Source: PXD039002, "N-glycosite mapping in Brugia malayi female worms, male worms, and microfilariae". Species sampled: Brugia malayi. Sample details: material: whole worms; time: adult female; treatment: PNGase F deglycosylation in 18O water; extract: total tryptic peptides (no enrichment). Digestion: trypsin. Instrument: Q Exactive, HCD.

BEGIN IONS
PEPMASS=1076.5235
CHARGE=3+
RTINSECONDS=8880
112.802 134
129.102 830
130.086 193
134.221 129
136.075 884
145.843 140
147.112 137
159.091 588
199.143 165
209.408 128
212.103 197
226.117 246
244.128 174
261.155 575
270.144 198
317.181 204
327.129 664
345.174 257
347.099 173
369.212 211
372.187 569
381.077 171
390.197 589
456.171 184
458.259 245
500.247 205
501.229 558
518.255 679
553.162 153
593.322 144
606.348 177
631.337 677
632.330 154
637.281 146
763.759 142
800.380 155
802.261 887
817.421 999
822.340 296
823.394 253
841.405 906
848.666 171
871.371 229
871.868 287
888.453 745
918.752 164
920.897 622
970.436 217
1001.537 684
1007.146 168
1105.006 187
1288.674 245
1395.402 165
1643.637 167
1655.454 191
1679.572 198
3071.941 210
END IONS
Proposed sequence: ISTGVYGYPNDEAC[Carbamidomethyl]DVVVTSVLAWLQENK
Probability: 90%
Mods: carbamidomethylation on C14
Theoretical neutral mass: 3226.5492 Da
Explained intensity: 65%
Taxon: Brugia malayi
Neutral mass: 3226.549 Da
Marked peaks: 817.421 [y6], 841.405 [b8], 136.075 [immonium Y], 129.102 [y1-18], 888.453 [y7], 1001.537 [y8], 518.255 [y4], 631.337 [y5], 327.129 [int. PND], 390.197 [y3], 159.091 [immonium W], 261.155 [y2], 372.187 [y3-18], 501.229 [y4-17], 345.174 [int. STGV], 823.394 [b8-18], 458.259 [b5], 1288.674 [y11], 500.247 [y4-18], 212.103 [int. PN], 130.086 [y1-17], 456.171 [int. PNDE], 244.128 [y2-17], 347.099 [int. AC[Carbamidomethyl]D], 199.143 [int. VV], 147.112 [y1]